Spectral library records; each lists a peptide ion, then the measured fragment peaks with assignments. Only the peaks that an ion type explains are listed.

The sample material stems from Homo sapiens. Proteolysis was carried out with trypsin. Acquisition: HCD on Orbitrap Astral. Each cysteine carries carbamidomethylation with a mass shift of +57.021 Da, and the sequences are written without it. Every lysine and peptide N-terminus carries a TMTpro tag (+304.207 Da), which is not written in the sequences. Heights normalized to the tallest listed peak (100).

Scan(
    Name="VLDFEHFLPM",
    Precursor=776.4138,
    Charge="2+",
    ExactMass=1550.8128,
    mz_values=[110.071,120.081,150.058,211.143,247.111,267.108,285.133,305.215,376.187,404.282,414.174,517.366,523.285,596.818,632.391,779.460,880.505,908.505,1045.562,1174.615,1192.623],
    intensity_values=[100,11,2,2,22,6,2,8,2,11,3,12,28,3,40,10,8,94,9,2,2],
    ion=["imm. H","imm. F","y1","internal LP","y2","internal EH","internal HF","tag ion","internal LDF","b1","internal FEH","b2","b6^2+","b7^2+","b3","b4","a5","b5","b6","b7-H2O","b7"]
)
Match probability: 0.99

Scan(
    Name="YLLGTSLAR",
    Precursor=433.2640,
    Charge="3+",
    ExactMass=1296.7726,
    mz_values=[112.088,158.092,175.119,246.157,293.669,305.215,359.240,440.280,446.271,468.278,547.317,581.362,586.333,604.339,694.447,699.414,751.463,921.528],
    intensity_values=[19,14,10,9,23,65,6,25,14,100,23,55,57,59,7,15,37,12],
    ion=["imm. R-NH3","y1-NH3","y1","y2","y6-H2O^2+","tag ion","y3","a1","y4","b1","y5","b2","y6-H2O","y6","b3","y7-H2O","b4","b6-H2O"]
)
Match probability: 0.99